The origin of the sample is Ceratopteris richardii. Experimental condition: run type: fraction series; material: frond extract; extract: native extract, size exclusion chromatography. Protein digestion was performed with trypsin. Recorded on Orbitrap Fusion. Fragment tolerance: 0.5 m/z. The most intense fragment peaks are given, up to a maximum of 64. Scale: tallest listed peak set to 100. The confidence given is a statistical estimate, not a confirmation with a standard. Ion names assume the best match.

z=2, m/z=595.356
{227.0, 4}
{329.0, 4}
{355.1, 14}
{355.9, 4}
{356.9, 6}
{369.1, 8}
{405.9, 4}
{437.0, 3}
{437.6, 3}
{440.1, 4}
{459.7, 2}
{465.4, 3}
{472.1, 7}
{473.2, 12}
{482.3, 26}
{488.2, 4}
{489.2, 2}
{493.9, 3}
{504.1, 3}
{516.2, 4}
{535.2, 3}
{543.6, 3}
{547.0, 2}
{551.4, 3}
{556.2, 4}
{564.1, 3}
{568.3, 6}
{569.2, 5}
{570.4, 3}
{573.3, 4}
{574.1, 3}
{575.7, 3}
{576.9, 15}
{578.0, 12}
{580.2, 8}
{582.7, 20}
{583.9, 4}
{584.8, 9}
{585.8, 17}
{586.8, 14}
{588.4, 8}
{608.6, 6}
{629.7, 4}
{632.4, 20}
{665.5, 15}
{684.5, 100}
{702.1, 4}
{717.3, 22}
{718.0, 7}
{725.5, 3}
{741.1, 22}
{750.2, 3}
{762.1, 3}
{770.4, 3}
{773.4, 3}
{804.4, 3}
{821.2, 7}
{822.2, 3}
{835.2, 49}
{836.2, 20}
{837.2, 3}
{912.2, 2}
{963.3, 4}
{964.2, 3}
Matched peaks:
y3: 369.1
y4: 440.1
y5: 568.3
y8: 835.2
y9: 963.3
y9++: 482.3
b2: 227.0
b3: 355.1
b7: 750.2
b8: 821.2
b8-NH3: 804.4
b3 13C: 355.9
b8 13C: 822.2
y8 13C: 836.2
y9 13C: 964.2
Possible sequences: {"LLQPGLQAPPR": "98%"}
Formula: C54H92N16O14 | Monoisotopic mass: 1188.6979 Da | Matched intensity: 27% | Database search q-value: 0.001